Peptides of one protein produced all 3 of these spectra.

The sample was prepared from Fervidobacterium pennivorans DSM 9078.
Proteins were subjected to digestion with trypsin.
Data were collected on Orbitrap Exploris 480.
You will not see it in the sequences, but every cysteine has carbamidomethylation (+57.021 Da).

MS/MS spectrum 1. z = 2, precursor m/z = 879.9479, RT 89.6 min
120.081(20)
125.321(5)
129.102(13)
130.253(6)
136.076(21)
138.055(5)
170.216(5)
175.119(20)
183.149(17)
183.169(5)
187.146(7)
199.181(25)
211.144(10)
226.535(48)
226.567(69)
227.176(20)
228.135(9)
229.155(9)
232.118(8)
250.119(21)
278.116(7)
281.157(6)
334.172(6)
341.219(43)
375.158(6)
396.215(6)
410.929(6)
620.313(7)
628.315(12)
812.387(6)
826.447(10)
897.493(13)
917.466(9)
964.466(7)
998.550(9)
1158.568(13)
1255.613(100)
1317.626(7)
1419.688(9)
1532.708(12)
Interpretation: LINYPCTAYVEFLR (prob. 99%)
Peak assignments:
ion	m/z
immonium F	120.081
immonium Y	136.076
y1	175.119
a2	199.181
b2	227.176
internal IN	228.135
internal NY-CO	250.119
internal NY	278.116
b3	341.219
y10++	628.315
y6	826.447
y7	897.493
y8	998.550
y9	1158.568
y10	1255.613
y12	1532.708

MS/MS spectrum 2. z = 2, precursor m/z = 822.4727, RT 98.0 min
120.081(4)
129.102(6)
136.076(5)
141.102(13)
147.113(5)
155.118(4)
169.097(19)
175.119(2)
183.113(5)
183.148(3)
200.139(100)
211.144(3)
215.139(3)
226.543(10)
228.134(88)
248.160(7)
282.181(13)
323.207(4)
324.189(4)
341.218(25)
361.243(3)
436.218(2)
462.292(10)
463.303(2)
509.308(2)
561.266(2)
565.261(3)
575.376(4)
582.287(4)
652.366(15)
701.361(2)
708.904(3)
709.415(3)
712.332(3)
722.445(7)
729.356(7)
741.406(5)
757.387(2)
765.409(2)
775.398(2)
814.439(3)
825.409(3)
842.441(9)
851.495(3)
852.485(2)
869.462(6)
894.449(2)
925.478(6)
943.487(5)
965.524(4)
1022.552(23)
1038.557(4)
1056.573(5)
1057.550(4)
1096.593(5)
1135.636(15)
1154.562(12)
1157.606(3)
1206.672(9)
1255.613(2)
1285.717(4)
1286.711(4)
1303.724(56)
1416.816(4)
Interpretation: NILPALGNEFITLTK (prob. 99%)
Peak assignments:
ion	m/z
immonium F	120.081
y1-H2O	129.102
internal PA-CO	141.102
y1	147.113
internal PA	169.097
internal LP-CO	183.148
a2	200.139
internal LP	211.144
internal IT	215.139
b2	228.134
y2	248.160
internal LPA	282.181
b3-H2O	323.207
b3-NH3	324.189
b3	341.218
y3	361.243
y4	462.292
b5	509.308
y5	575.376
internal PALGNE	582.287
y12++	652.366
y13++	708.904
y6	722.445
y7	851.495
y8	965.524
y9	1022.552
y10	1135.636
y11	1206.672
y12-H2O	1285.717
y12-H2O isotope	1286.711
y12	1303.724
y13	1416.816

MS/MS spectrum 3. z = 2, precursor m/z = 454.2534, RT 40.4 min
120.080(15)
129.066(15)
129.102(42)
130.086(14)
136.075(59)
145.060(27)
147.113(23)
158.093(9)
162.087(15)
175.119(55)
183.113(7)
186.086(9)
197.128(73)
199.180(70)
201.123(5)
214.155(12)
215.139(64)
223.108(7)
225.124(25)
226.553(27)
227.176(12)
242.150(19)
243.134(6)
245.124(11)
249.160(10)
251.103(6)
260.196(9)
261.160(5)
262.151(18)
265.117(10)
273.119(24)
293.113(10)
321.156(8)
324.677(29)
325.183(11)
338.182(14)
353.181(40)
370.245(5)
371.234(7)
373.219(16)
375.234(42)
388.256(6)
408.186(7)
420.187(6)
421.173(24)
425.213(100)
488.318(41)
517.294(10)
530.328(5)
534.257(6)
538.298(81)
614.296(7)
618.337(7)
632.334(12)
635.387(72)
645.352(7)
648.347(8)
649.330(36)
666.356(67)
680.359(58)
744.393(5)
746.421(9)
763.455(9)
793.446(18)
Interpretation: SGQFIISR (prob. 99%)
Peak assignments:
ion	m/z
immonium F	120.080
b2	145.060
y1-NH3	158.093
y1	175.119
a3	245.124
y2	262.151
b3	273.119
y6-H2O++	373.219
y3	375.234
b4	420.187
y4	488.318
y5	635.387
y6-NH3	746.421

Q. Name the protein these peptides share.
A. Amino acid ABC transporter membrane protein, PAAT family (Ferpe_1207, H9UCQ2).

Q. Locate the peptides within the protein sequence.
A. LINYPCTAYVEFLR (49-62), NILPALGNEFITLTK (143-157), SGQFIISR (173-180).

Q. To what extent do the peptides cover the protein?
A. Sequence coverage: 37/216 residues, 17%.